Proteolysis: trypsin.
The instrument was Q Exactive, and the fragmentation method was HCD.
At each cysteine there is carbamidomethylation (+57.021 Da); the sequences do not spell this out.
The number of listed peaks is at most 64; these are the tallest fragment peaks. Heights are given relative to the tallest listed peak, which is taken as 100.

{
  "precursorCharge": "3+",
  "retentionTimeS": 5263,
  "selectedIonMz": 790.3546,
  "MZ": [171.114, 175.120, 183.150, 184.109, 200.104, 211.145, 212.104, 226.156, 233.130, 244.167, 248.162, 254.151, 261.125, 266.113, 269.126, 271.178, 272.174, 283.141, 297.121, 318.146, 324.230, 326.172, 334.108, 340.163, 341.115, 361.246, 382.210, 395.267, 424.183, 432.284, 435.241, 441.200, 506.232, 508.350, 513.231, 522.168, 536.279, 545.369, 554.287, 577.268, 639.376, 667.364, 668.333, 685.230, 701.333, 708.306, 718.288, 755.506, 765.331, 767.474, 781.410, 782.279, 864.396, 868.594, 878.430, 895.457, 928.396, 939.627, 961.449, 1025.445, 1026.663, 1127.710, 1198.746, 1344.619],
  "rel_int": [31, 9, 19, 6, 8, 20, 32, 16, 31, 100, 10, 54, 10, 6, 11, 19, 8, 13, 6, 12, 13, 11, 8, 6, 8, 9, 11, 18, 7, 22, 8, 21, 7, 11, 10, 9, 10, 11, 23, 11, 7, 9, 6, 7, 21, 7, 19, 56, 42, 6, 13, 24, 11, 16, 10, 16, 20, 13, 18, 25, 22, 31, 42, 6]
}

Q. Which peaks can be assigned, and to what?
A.
- y2, 244.17
- y4, 506.23
- y5, 577.27
- y6, 708.31
- y7, 765.33
- y8, 928.40
- y9, 1025.45
- y9^2+, 513.23
- b2, 211.15
- b3, 324.23
- b5, 554.29
- b6, 667.36
- b7, 781.41
- b8, 895.46
- b12, 1344.62
- y2-H2O, 226.16
- y7-CH4SO, 701.33
- y8-CH4SO, 864.40
- y9-CH4SO, 961.45
- b5-H2O, 536.28
- b8-NH3, 878.43
- a2, 183.15
- a6, 639.38
- int(GNP), 269.13
- int(PYG), 318.15
- int(PLD), 326.17
- int(AM(+15.99)D), 334.11
- int(PLDD), 441.20
- int(PLDDLN), 668.33

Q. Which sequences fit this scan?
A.
1. LPLDDLNNYDGNPYGMAM(+15.99)DPK (prob. 0.99)